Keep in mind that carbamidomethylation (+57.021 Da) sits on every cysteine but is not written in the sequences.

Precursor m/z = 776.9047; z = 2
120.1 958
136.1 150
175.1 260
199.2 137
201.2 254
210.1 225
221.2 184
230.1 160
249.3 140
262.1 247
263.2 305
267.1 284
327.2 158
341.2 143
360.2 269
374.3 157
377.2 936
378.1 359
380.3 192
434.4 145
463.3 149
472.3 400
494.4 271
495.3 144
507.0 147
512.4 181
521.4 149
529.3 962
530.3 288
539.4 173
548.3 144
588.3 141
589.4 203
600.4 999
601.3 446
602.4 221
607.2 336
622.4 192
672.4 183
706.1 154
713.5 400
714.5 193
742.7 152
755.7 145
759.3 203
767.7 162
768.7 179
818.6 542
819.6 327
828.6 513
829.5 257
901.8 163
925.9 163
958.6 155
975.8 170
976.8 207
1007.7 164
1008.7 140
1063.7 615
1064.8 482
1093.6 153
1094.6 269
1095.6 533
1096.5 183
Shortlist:
1) FNDIGSTPVTFNLK, 0.99
Chemical formula: C71H109N17O22; Calculated monoisotopic mass: 1551.7933 Da; Precursor mass error: +1.0 ppm; Backbone bonds with an ion: 7 of 13; Protein match: Transmembrane protein (TGME49_220890, S8FDY4); Protein positions: 306-319; Taxon: Toxoplasma gondii; Residues the ladder does not order: F1-N2, G5-T7, P8-V9, N12-K14
Fragment annotation:
- b5-H2O, 529.3
- b3, 377.2
- y10, 1063.7
- y7, 818.6
- y10 isotope, 1064.8
- b4-H2O, 472.3
- y7 isotope, 819.6
- b3-NH3, 360.2
- b2, 262.1
- y5, 622.4
- y3, 374.3
- y4, 521.4

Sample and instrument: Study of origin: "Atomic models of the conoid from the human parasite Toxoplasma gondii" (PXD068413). The biological material was derived from Toxoplasma gondii. The sample was digested using trypsin. The peptides were measured on Orbitrap Eclipse. Fragment m/z values are accurate only to about 0.5.